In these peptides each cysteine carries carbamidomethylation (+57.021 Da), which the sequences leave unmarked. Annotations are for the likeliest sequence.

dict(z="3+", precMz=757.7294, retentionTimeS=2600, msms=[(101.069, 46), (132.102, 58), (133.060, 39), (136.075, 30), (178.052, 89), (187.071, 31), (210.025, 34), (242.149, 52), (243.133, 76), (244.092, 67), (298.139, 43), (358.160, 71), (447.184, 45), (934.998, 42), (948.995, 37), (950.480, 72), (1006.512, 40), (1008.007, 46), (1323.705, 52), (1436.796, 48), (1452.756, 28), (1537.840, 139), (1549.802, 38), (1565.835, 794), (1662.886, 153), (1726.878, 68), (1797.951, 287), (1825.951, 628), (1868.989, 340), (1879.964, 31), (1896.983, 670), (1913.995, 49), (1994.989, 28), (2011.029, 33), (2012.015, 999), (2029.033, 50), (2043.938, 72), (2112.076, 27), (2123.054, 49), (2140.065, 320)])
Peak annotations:
132.102: y1 +L
1323.705: b11
1436.796: b12 +L
1565.835: b13 +E
1662.886: b14 +P
1825.951: b15 +Y
1896.983: b16 +A
948.995: b16 2+
2012.015: b17 +D
1006.512: b17 2+
2140.065: b18 +Q
242.149: y2-H2O
243.133: y2-NH3
358.160: y3-NH3
1879.964: b16-NH3
1994.989: b17-NH3
2123.054: b18-NH3
1537.840: a13
1797.951: a15
1868.989: a16
2112.076: a18
187.071: int(AD)
244.092: int(DQ)
447.184: int(PYAD)
101.069: imm(Q)
136.075: imm(Y)
Top hit: IGDNLRELQQRLEPYADQL
Confidence: strong, 90%
Calculated mass: 2270.1655 Da; Matched intensity: 88%; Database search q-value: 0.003; Source protein: Apolipoprotein A-IV (APOA4, P06727); Residues: 124-142; Precursor neutral mass: 2270.166 Da; Residues whose order the peaks leave open: I1-R11

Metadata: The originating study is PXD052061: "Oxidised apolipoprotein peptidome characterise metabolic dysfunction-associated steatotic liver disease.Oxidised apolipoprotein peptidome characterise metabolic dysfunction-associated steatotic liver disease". Organism: Homo sapiens. Digestion protocol: none (no protease). Recorded on Q Exactive.